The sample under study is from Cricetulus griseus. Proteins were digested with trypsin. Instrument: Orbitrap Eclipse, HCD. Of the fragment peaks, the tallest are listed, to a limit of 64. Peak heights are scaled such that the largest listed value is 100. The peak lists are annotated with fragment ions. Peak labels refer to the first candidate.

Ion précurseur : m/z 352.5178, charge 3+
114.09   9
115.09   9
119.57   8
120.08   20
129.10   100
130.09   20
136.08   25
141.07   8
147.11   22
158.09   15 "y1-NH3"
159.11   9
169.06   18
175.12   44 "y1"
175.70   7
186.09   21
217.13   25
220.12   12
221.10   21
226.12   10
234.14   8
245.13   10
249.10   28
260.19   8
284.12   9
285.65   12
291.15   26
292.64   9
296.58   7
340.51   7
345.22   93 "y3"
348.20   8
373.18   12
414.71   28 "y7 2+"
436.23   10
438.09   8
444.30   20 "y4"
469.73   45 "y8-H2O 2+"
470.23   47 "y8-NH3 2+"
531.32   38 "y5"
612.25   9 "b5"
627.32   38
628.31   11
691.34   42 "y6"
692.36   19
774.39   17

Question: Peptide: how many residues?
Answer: It has 9 residues.

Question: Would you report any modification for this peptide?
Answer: Reportable modification: yes; carbamidomethylation on C4.

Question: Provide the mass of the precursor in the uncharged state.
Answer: The value is 1054.532 Da, the product of (m/z − 1.00728) and 3.

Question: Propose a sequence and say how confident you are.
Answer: VQHC(cam)SVGLR (confidence 99%)